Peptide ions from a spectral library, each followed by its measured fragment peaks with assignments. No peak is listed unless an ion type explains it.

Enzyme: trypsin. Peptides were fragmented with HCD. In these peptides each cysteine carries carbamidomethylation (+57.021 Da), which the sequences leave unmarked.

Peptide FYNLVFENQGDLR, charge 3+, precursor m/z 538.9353
158.092:3 <y1-NH3>
175.119:18 <y1>
200.140:16 <NL-CO internal>
219.149:4 <VF-CO internal>
228.134:11 <NL internal>
243.109:4 <NQ internal>
247.144:5 <VF internal>
249.123:9 <FE-CO internal>
250.120:4 <YN-CO internal>
271.177:7 <y2-NH3>
277.118:12 <FE internal>
278.114:18 <YN internal>
283.144:34 <a2>
285.654:4 <y5-H2O++>
288.203:100 <y2>
311.139:21 <b2>
327.203:10 <NLV internal>
391.200:11 <YNL internal>
397.188:2 <a3>
403.229:7 <y3>
425.182:53 <b3>
460.251:39 <y4>
474.271:2 <NLVF internal>
570.302:2 <y5-H2O>
571.284:13 <y5-NH3>
588.310:17 <y5>
620.311:5 <b5-NH3>
637.331:7 <b5>
685.327:15 <y6-NH3>
702.354:29 <y6>
766.400:2 <b6-H2O>
813.383:4 <y7-H2O>
814.372:19 <y7-NH3>
831.396:14 <y7>
961.438:14 <y8-NH3>
978.464:15 <y8>
1077.537:5 <y9>
ID confidence: 0.99

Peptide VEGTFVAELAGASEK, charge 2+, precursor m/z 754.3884
147.113:5 <y1>
187.071:5 <EG internal>
201.123:56 <a2>
229.118:48 <b2>
286.140:14 <b3>
288.133:14 <GTF-H2O internal>
306.144:4 <GTF internal>
359.193:20 <a4>
363.187:15 <y3>
369.177:15 <b4-H2O>
387.188:26 <b4>
434.224:5 <y4>
491.246:40 <y5>
516.247:13 <b5-H2O>
562.283:36 <y6>
675.369:30 <y7>
804.410:28 <y8>
875.448:100 <y9>
974.518:53 <y10>
1121.574:50 <y11>
1222.631:5 <y12>
1279.650:35 <y13>
ID confidence: 0.99